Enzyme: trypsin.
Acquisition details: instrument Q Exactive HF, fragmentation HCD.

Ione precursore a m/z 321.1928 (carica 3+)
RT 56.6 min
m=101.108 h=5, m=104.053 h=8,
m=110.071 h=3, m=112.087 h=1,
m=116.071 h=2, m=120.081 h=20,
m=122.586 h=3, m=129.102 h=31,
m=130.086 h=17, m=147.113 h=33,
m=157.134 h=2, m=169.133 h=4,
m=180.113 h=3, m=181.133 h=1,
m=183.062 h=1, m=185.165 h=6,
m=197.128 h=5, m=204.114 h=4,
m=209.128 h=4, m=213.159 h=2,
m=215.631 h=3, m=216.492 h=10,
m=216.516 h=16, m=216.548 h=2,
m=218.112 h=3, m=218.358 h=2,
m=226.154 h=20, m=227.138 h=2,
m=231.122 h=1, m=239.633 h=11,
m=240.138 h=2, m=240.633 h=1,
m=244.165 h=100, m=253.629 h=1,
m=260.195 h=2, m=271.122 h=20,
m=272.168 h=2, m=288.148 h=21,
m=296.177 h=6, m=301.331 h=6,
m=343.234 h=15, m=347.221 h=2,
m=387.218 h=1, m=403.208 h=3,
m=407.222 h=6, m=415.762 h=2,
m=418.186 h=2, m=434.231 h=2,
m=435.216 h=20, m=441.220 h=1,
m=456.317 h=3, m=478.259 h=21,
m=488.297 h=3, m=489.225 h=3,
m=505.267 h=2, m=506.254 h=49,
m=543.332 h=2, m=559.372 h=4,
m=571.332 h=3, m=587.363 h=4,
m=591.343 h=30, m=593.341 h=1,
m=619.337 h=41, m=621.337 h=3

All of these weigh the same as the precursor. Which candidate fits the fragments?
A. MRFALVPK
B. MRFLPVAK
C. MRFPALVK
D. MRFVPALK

Option A: MRFALVPK.

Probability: 99%
Ions assigned: y(2) = 244.165; b(4) = 506.254; b(5) = 619.337; y(1) = 147.113; y(1)-H2O = 129.102; a(5) = 591.343; a(4) = 478.259; b(2) = 288.148; imm(F) = 120.081; b(2)-NH3 = 271.122; y(2)-H2O = 226.154; b(3) = 435.216; y(1)-NH3 = 130.086; y(3) = 343.234; imm(M) = 104.053; int(LV-CO) = 185.165; a(3) = 407.222; int(VP) = 197.128; imm(K) = 101.108; int(VP-CO) = 169.133; y(2)(2+) = 122.586; b(3)(2+) = 218.112; y(4) = 456.317; b(4)-NH3 = 489.225; int(RFAL) = 488.297; b(3)-NH3 = 418.186; y(2)-NH3 = 227.138; y(7)(2+) = 415.762; int(LV) = 213.159; imm(R-NH3) = 112.087; b(4)(2+) = 253.629